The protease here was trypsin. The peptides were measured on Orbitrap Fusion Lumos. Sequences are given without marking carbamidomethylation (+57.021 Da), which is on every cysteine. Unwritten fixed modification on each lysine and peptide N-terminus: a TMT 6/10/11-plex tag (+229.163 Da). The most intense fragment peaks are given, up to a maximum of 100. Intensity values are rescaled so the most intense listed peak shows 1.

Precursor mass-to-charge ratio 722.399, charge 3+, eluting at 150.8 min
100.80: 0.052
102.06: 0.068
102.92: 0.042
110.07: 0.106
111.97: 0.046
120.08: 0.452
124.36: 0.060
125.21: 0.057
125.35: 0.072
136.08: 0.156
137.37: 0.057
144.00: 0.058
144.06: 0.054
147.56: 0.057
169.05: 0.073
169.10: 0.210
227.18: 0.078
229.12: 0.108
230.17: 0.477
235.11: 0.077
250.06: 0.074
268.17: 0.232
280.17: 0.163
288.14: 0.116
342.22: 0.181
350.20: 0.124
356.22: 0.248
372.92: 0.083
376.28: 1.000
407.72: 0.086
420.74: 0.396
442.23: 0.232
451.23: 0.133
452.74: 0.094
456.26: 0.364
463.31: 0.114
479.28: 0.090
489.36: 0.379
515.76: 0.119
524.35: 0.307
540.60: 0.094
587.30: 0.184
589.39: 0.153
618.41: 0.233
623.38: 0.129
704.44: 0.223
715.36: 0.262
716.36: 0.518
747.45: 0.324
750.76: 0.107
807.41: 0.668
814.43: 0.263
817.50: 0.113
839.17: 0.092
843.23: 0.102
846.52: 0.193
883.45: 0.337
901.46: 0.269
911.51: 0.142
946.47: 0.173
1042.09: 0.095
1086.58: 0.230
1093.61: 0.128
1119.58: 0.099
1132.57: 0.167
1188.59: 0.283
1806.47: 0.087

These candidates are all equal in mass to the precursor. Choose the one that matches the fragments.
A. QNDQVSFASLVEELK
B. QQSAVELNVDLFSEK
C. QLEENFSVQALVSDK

(A)

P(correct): 99%
Ions assigned: imm(E) 102.06 | imm(F) 120.08 | intact tag 230.17 | y1 376.28 | y2 489.36 | b3 587.30 | y3 618.41 | b4 715.36 | y4 747.45 | b5 814.43 | y5 846.52 | b6-H2O 883.45 | b6 901.46 | b8 1119.58 | b9-H2O 1188.59